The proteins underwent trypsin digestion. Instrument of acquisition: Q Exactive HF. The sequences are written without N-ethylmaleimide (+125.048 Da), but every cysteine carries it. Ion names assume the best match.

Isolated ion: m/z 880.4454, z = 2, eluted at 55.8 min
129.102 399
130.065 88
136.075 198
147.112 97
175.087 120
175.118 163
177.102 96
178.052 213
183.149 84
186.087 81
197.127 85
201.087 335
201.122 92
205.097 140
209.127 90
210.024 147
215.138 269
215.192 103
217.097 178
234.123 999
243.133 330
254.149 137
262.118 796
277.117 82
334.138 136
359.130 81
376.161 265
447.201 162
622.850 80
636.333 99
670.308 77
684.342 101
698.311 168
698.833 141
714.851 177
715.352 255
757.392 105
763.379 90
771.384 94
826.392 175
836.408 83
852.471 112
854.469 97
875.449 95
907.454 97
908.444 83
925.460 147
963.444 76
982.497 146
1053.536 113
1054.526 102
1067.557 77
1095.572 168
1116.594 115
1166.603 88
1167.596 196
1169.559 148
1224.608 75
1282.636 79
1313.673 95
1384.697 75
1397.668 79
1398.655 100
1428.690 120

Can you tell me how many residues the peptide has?
Residues: 17.

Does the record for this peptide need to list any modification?
No modification to report.

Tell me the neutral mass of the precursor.
1758.876 Da, from (m/z − 1.00728) × 2.

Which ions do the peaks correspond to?
1313.673 y13, 1384.697 y14 +A, 262.118 b2 +NF, 376.161 b3 +N, 447.201 b4 +A, 698.311 b7 +GGH, 826.392 b8 +K, 925.460 b9 +V, 982.497 b10 +G, 1095.572 b11 +L, 1428.690 b14 +GFE, 714.851 b14 2+, 771.384 b15 2+ +L, 201.087 y2-H2O, 684.342 y14-NH3 2+, 359.130 b3-NH3, 907.454 b9-H2O, 908.444 b9-NH3, 1282.636 b13-NH3, 234.123 a2, 177.102 int. GF-CO, 186.087 int. NA, 205.097 int. GF, 215.138 int. EL-CO, 243.133 int. EL, 277.117 int. FE, 334.138 int. GFE, 715.352 b14 2+ iso1

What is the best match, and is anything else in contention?
NFNAGGHKVGLGFELEA
Estimated probability: 99%

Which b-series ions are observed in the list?
b2, b3, b4, b7, b8, b9, b10, b11, b14 and b15.

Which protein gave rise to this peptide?
Non-selective voltage-gated ion channel VDAC3 (Vdac3, Q9R1Z0), residues 267 to 283.

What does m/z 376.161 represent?
That's b3 at m/z 376.161, in other words the first 3 residues (NFN), charge 1+.